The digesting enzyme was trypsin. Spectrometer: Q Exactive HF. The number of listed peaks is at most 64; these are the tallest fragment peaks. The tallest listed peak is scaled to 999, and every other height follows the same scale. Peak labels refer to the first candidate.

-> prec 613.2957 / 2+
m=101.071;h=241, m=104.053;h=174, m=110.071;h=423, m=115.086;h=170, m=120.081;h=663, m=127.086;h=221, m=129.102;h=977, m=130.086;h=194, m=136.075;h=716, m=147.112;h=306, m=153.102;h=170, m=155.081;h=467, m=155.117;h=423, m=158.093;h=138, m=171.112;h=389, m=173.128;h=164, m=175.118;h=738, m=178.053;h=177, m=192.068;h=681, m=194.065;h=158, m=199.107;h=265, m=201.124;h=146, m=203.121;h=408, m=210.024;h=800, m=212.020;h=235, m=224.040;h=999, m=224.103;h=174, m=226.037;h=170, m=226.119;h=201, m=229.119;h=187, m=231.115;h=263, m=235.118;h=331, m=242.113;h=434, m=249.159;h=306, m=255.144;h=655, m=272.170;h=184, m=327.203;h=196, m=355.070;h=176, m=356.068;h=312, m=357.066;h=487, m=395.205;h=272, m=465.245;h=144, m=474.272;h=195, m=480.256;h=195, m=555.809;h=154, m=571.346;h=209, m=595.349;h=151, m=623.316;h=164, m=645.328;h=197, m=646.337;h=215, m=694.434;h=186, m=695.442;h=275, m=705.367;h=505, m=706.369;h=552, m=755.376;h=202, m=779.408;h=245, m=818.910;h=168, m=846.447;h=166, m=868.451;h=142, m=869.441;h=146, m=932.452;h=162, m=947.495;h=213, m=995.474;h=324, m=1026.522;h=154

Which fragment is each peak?
y1+ 175.118
y3+ 395.205
y5+ 623.316
y7+ 779.408
y9+ 995.474
b2+ 231.115
y1-NH3+ 158.093
y6-NH3+ 705.367
a2+ 203.121
imm(M) 104.053
imm(Y) 136.075

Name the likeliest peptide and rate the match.
VMTDGVLDGYR
Chance of being right: 95%
Could also be: none

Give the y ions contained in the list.
y1, y3, y5, y7 and y9.

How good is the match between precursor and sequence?
The calculated value is m/z 613.2977, and the resulting error is -3.3 ppm.

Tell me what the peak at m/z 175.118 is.
The signal at m/z 175.118 is annotated y1+: the last residue (R), charge 1+.

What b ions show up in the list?
b2.